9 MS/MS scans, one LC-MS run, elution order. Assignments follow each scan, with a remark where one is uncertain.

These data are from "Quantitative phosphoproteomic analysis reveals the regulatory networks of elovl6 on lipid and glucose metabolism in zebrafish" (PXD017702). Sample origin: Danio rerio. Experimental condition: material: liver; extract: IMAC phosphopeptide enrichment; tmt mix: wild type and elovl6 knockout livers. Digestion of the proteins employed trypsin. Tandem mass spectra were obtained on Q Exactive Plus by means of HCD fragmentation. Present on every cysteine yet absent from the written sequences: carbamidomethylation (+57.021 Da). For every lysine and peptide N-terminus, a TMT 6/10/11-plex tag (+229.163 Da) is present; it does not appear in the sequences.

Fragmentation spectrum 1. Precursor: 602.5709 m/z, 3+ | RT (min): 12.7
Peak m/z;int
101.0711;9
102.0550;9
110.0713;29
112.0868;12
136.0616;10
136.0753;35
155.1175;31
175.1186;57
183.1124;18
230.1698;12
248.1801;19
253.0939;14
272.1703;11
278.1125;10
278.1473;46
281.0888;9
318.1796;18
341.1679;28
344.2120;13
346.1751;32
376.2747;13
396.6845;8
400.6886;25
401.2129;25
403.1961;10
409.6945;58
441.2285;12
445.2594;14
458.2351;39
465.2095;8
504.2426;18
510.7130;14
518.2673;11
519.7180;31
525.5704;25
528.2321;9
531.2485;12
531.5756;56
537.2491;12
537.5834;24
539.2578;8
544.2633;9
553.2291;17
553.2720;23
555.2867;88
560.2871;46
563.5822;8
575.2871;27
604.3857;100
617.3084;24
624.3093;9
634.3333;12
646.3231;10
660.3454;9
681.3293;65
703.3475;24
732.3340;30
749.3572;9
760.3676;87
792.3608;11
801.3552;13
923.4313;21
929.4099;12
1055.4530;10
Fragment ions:
* 101.0711 = imm. Q
* 102.0550 = imm. E
* 112.0868 = imm. R-NH3
* 175.1186 = y1+
* 230.1698 = cleaved tag
* 278.1473 = y5++
* 341.1679 = y7-H3PO4++
* 344.2120 = b1+
* 401.2129 = y3+
* 445.2594 = b2+
* 458.2351 = y4+
* 555.2867 = y5+
* 560.2871 = b3+
* 617.3084 = b4+
* 624.3093 = y6-H3PO4+
* 681.3293 = y7-H3PO4+
* 732.3340 = b5+
* 801.3552 = b6-H3PO4+
* 929.4099 = b7-H3PO4+
What it could be: {"NTDGDS(ph)QGS(ph)PGPER": "99%"}

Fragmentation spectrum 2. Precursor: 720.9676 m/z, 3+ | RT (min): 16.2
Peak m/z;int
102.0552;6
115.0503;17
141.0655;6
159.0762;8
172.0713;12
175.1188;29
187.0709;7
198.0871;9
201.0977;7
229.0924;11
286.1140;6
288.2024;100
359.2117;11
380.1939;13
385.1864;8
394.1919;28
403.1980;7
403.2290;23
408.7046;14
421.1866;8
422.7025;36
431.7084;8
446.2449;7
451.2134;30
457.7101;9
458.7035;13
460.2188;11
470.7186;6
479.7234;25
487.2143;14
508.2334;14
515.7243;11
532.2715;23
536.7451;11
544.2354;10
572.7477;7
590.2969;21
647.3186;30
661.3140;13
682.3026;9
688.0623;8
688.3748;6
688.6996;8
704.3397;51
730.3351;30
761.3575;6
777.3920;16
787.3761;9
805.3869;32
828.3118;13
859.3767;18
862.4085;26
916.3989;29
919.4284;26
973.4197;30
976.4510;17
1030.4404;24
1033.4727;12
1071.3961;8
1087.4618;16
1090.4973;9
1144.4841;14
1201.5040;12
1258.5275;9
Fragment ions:
* 102.0552 = imm. E
* 115.0503 = internal-GG
* 141.0655 = internal-GT-H2O
* 159.0762 = internal-GT
* 172.0713 = internal-GGG
* 175.1188 = y1+
* 187.0709 = internal-GE
* 229.0924 = internal-GGGG
* 288.2024 = y2+
* 359.2117 = b1+
* 403.2290 = y3+
* 446.2449 = b2+
* 458.7035 = y8-H3PO4++
* 487.2143 = y9-H3PO4++
* 515.7243 = y10-H3PO4++
* 532.2715 = y4+
* 544.2354 = y11-H3PO4++
* 572.7477 = y12-H3PO4++
* 590.2969 = b4+
* 647.3186 = b5+
* 661.3140 = y5+
* 704.3397 = b6+
* 730.3351 = y6-H3PO4+
* 777.3920 = a7+
* 787.3761 = b7-H2O+
* 805.3869 = b7+
* 828.3118 = y6+
* 859.3767 = y7-H3PO4+
* 862.4085 = b8+
* 916.3989 = y8-H3PO4+
* 919.4284 = b9+
* 973.4197 = y9-H3PO4+
* 976.4510 = b10+
* 1030.4404 = y10-H3PO4+
* 1033.4727 = b11+
* 1071.3961 = y9+
* 1087.4618 = y11-H3PO4+
* 1090.4973 = b12+
* 1144.4841 = y12-H3PO4+
* 1201.5040 = y13-H3PO4+
* 1258.5275 = y14-H3PO4+
What it could be: {"ESSGGGTGGGGGGGES(ph)EEDLR": "99%"}

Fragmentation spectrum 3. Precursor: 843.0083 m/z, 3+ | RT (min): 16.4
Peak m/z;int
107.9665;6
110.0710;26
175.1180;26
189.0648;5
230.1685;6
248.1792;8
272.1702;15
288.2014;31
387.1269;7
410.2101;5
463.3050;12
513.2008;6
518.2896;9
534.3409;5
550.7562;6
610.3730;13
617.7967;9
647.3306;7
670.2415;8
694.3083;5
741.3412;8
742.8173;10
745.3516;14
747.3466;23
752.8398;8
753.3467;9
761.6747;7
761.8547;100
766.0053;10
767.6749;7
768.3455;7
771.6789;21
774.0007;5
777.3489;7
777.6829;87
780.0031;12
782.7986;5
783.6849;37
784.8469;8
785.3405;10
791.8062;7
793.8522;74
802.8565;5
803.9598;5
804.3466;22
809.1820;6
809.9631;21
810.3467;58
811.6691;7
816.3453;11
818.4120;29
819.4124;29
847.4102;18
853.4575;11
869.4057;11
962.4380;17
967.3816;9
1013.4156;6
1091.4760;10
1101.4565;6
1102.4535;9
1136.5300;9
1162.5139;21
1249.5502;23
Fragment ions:
* 110.0710 = imm. H
* 175.1180 = y1+
* 230.1685 = cleaved tag
* 288.2014 = y2+
* 518.2896 = y4+
* 647.3306 = y5+
* 791.8062 = b12-H3PO4++
* 810.3467 = precursor-H3PO4+++
* 847.4102 = y7+
* 962.4380 = y8+
* 1091.4760 = y9+
* 1162.5139 = y10+
* 1249.5502 = y11+
What it could be: {"RS(ph)SSCS(ph)SHSAEDAEETEIR": "10%", "RS(ph)S(ph)SCSSHSAEDAEETEIR": "10%", "RSSSCS(ph)S(ph)HSAEDAEETEIR": "10%", "RS(ph)SSCSS(ph)HSAEDAEETEIR": "10%", "another sequence or form": "60%"}
The doubt is over which residue is modified.

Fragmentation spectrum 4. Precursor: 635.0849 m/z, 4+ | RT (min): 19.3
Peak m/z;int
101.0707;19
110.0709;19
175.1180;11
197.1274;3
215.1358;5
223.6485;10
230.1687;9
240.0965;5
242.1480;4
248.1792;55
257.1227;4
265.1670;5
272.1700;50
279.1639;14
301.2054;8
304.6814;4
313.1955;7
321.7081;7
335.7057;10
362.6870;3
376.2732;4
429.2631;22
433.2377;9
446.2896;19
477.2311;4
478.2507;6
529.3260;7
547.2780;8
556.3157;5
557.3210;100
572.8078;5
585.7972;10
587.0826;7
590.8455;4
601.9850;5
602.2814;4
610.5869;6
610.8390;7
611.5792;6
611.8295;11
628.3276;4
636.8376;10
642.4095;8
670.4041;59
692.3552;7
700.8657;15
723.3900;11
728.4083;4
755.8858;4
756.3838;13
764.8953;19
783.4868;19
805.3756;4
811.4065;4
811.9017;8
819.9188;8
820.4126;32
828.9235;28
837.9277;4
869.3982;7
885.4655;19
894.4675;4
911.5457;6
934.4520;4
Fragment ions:
* 101.0707 = imm. Q
* 175.1180 = y1+
* 230.1687 = cleaved tag
* 429.2631 = b2+
* 529.3260 = a3+
* 557.3210 = b3+
* 610.5869 = precursor-H3PO4++++
* 610.8390 = precursor-H3PO4++++ isotope
* 642.4095 = a4+
* 670.4041 = b4+
* 783.4868 = b5+
* 828.9235 = y14-H3PO4++
* 869.3982 = y14-NH3++
* 885.4655 = y15-H3PO4++
* 934.4520 = y15++
What it could be: {"QAQILNRQLQDIS(ph)VIEGM(ox)R": "90%"}

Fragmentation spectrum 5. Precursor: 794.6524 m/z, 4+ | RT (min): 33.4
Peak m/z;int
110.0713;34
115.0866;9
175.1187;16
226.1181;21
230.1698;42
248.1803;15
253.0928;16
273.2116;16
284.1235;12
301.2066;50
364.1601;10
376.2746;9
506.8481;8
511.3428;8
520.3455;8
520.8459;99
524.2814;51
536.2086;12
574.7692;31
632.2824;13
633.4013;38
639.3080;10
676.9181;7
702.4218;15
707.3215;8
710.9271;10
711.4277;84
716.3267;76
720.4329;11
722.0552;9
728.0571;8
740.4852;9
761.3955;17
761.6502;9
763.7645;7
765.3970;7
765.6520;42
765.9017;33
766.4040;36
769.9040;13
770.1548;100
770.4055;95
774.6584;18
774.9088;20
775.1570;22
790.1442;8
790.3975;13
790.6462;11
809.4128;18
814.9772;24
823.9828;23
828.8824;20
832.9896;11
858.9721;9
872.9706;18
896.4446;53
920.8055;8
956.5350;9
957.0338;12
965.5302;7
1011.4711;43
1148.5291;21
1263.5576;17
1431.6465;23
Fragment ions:
* 110.0713 = imm. H
* 175.1187 = y1+
* 226.1181 = internal-PQ
* 230.1698 = cleaved tag
* 253.0928 = internal-DH
* 273.2116 = a1+
* 284.1235 = internal-PAD
* 301.2066 = b1+
* 511.3428 = b3+
* 520.8459 = b6++
* 524.2814 = y4+
* 536.2086 = internal-PADHD
* 574.7692 = y10++
* 632.2824 = y11++
* 633.4013 = b8++
* 639.3080 = y5+
* 676.9181 = b9++
* 707.3215 = y13-H2O++
* 711.4277 = b10-H3PO4++
* 716.3267 = y13++
* 740.4852 = internal-PITAK
* 770.1548 = precursor-H3PO4++++
* 770.4055 = precursor-H3PO4++++ isotope
* 790.1442 = precursor-H2O++++
* 790.3975 = precursor-NH3++++
* 790.6462 = precursor-NH3++++ isotope
* 809.4128 = y7+
* 823.9828 = b12-H3PO4++
* 828.8824 = y15++
* 872.9706 = b12++
* 896.4446 = y8+
* 1011.4711 = y9+
* 1148.5291 = y10+
* 1263.5576 = y11+
* 1431.6465 = y13+
What it could be: {"APITAKPQSS(ph)PQPADHDSGLDTFTR": "95%"}

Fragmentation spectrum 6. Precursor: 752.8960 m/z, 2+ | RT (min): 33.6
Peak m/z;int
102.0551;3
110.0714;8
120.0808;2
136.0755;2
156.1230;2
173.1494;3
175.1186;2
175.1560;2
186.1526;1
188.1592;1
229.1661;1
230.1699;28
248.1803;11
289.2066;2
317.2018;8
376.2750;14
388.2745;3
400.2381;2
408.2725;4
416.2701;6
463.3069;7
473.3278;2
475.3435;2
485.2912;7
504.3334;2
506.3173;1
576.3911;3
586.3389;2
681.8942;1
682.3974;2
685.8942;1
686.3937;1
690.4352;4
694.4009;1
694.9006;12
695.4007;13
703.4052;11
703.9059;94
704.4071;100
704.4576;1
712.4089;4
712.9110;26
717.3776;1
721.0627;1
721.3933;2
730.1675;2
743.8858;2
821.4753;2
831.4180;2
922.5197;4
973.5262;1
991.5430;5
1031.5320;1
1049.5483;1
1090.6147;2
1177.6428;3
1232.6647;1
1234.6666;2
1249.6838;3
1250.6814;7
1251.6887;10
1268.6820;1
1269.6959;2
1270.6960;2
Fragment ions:
* 230.1699 = cleaved tag
* 289.2066 = a1+
* 317.2018 = b1+
* 376.2750 = y1+
* 388.2745 = a2+
* 416.2701 = b2+
* 463.3069 = y2+
* 485.2912 = b3-H3PO4+
* 576.3911 = y3+
* 586.3389 = b4-H3PO4+
* 690.4352 = y4+
* 703.9059 = precursor-H3PO4++
* 704.4071 = precursor-H3PO4++ isotope
* 717.3776 = b5-H3PO4+
* 743.8858 = precursor-H2O++
* 821.4753 = y5+
* 831.4180 = b6-H3PO4+
* 922.5197 = y6+
* 991.5430 = y7-H3PO4+
* 1031.5320 = b8-H3PO4+
* 1090.6147 = y8-H3PO4+
What it could be: {"SVS(ph)TMNLSK": "98%"}

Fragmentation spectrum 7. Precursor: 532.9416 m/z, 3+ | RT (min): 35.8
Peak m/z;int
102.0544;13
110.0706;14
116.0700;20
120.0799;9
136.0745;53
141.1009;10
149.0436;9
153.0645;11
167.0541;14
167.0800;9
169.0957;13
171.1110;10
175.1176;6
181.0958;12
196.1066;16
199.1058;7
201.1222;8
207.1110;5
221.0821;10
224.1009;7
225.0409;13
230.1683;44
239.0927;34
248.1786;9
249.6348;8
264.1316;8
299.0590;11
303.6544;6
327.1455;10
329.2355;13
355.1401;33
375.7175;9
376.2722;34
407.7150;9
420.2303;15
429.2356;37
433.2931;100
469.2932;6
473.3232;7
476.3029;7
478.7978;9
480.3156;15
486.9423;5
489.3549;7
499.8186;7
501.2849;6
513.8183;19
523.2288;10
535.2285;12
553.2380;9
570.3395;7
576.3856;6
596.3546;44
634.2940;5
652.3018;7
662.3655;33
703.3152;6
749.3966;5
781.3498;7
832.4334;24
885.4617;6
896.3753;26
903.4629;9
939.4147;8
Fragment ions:
* 102.0544 = imm. E
* 120.0799 = imm. F
* 136.0745 = imm. Y
* 230.1683 = cleaved tag
* 329.2355 = b1+
* 375.7175 = y5-H3PO4++
* 376.2722 = y1+
* 433.2931 = y2+
* 476.3029 = b2+
* 596.3546 = y3+
* 662.3655 = b4+
* 749.3966 = b5+
* 832.4334 = b6-H3PO4+
* 903.4629 = b7-H3PO4+
What it could be: {"VFGEST(ph)AYGK": "85%", "VFGES(ph)TAYGK": "15%"}
The doubt is over which residue is modified.

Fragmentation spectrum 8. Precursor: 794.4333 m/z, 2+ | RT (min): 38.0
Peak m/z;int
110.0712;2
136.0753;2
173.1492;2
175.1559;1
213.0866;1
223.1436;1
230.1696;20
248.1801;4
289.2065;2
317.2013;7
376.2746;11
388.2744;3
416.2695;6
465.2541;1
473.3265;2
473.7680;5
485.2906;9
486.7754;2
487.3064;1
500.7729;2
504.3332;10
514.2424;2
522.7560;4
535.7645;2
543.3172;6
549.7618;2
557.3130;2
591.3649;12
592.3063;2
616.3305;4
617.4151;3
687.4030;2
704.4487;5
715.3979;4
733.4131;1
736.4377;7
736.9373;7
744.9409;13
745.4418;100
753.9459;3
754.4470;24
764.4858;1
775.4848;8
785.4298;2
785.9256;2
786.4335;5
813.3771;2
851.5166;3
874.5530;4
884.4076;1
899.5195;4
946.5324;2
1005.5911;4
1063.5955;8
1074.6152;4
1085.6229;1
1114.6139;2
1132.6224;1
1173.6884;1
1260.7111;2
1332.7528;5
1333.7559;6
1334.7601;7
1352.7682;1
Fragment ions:
* 230.1696 = cleaved tag
* 289.2065 = a1+
* 317.2013 = b1+
* 376.2746 = y1+
* 388.2744 = a2+
* 416.2695 = b2+
* 485.2906 = b3-H3PO4+
* 487.3064 = y2-NH3+
* 504.3332 = y2+
* 591.3649 = y3+
* 616.3305 = b4-H3PO4+
* 704.4487 = y4+
* 715.3979 = b5-H3PO4+
* 745.4418 = precursor-H3PO4++
* 775.4848 = y5+
* 785.4298 = precursor-H2O++
* 785.9256 = precursor-H2O++ isotope
* 786.4335 = b6-H3PO4+
* 813.3771 = b5+
* 874.5530 = y6+
* 884.4076 = b6+
* 899.5195 = b7-H3PO4+
* 1005.5911 = y7+
* 1074.6152 = y8-H3PO4+
* 1114.6139 = b9-H3PO4+
* 1173.6884 = y9-H3PO4+
What it could be: {"SVS(ph)MVAISQK": "99%"}

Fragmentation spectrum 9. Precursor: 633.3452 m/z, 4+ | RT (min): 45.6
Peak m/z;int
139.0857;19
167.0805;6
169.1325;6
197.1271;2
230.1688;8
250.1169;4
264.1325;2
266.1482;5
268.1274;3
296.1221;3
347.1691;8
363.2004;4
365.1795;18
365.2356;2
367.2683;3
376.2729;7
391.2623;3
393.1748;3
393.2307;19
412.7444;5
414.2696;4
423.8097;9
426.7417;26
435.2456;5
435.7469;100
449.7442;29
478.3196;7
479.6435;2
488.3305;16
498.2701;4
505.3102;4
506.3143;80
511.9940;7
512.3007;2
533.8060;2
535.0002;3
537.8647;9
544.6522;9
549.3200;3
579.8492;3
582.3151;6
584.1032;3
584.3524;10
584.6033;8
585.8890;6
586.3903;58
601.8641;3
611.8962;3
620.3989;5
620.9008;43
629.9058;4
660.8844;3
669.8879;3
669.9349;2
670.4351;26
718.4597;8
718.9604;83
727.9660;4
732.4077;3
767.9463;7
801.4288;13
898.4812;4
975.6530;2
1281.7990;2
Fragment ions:
* 169.1325 = internal-PV-CO
* 197.1271 = internal-PV
* 230.1688 = cleaved tag
* 365.2356 = a1+
* 367.2683 = y2++
* 376.2729 = y1+
* 391.2623 = y6+++
* 393.2307 = b1+
* 423.8097 = y3++
* 478.3196 = a2+
* 488.3305 = y4++
* 506.3143 = b2+
* 512.3007 = y9+++
* 537.8647 = y5++
* 544.6522 = y10+++
* 586.3903 = y6++
* 620.9008 = y7-H3PO4++
* 660.8844 = y7-H2O++
* 669.8879 = y7++
* 670.4351 = y8-H3PO4++
* 718.9604 = y9-H3PO4++
* 732.4077 = b4+
* 767.9463 = y9++
* 801.4288 = b5-H3PO4+
* 898.4812 = b6-H3PO4+
* 975.6530 = y4+
What it could be: {"YIPES(ph)PPVS(ph)PVELKK": "99%"}